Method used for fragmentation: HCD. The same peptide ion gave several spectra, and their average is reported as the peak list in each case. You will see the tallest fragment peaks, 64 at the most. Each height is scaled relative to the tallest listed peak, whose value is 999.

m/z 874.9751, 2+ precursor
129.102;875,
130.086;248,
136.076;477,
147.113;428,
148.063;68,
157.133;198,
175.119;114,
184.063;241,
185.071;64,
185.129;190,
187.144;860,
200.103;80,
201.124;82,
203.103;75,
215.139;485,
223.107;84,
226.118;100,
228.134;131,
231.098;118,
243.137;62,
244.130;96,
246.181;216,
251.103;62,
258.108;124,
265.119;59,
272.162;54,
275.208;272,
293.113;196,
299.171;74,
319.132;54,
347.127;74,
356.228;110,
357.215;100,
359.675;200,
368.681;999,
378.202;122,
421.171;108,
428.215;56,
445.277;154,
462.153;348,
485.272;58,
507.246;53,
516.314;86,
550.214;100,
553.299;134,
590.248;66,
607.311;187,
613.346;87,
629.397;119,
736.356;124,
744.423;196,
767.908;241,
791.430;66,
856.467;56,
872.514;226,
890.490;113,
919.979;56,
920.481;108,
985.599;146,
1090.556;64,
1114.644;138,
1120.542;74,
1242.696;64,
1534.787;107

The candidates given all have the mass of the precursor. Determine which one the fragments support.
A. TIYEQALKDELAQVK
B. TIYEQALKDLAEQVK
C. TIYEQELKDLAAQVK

Selected: C, TIYEQELKDLAAQVK. Per candidate, the matched b and y ions number 10 for A, 9 for B and 15 for C.

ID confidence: very strong, 99%
What each peak is:
y1	147.113
y2	246.181
y4	445.277
y5	516.314
y6	629.397
y7	744.423
y8	872.514
y9	985.599
y10	1114.644
y11	1242.696
y13++	767.908
b2	215.139
b3	378.202
b4	507.246
b9	1120.542
y1-H2O	129.102
y1-NH3	130.086
y3-H2O	356.228
y3-NH3	357.215
y11-NH3++	613.346
a2	187.144
LA-CO internal	157.133
LA internal	185.129
AQ internal	200.103
QV internal	228.134
EL internal	243.137
KD internal	244.130
EQ internal	258.108
YE-CO internal	265.119
YE internal	293.113
AQV internal	299.171
YEQ internal	421.171
YEQE internal	550.214
imm Y	136.076